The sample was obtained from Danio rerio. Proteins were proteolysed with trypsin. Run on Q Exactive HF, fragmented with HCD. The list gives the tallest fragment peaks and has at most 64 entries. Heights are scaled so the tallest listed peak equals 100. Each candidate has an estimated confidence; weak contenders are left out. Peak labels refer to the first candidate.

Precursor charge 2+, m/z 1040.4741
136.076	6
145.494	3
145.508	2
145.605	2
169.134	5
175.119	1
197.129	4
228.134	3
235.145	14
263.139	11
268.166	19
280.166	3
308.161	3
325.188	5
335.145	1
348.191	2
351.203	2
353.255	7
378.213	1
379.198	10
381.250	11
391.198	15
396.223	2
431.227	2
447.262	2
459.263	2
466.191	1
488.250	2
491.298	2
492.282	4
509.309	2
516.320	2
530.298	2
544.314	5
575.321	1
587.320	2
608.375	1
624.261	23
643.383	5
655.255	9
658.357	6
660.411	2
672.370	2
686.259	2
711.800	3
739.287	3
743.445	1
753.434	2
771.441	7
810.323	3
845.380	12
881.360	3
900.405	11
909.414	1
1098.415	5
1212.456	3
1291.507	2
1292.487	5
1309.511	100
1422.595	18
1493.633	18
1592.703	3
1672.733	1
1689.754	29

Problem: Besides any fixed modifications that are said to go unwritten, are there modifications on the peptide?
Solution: Yes, the peptide bears carbamidomethylation on C11 and carbamidomethylation on C18.

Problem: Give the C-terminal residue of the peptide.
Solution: Residue: arginine (R).

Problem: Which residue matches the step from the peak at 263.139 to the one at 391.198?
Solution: Delta = 128.059; match: glutamine (Q) (residue mass 128.059).

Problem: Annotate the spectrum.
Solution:
175.12,y1 +R
466.19,y3 +MC[+57.0215]
624.26,y5 +GT
739.29,y6 +D
810.32,y7 +A
881.36,y8 +A
1098.42,y10 +GC[+57.0215]
1212.46,y11 +N
1309.51,y12 +P
655.26,y12++
1422.60,y13 +L
711.80,y13++
1493.63,y14 +A
1592.70,y15 +V
1689.75,y16 +P
845.38,y16++
909.41,y17++ +Q
263.14,b2 +YV
391.20,b3 +Q
488.25,b4 +P
587.32,b5 +V
658.36,b6 +A
771.44,b7 +L
1291.51,y12-H2O
1292.49,y12-NH3
1672.73,y16-NH3
900.41,y17-H2O++
753.43,b7-H2O
235.15,a2
743.45,a7
169.13,int. PV-CO
197.13,int. PV
228.13,int. VQ
268.17,int. PVA
325.19,int. VQP
381.25,int. PVAL
396.22,int. QPVA
136.08,Y immonium

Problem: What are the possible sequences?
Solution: YVQPVALPNGC[+57.0215]AADGTMC[+57.0215]R
Confidence: secure, 99%

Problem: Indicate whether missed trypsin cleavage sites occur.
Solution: Zero missed sites.

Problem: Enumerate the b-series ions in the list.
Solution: b2, b3, b4, b5, b6 and b7.

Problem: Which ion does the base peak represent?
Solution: It is y12 at m/z 1309.511: the last 12 residues (PNGCAADGTMCR), charge 1+.

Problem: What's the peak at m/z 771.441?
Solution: At m/z 771.441: b7, corresponding to the first 7 residues (YVQPVAL), charge 1+.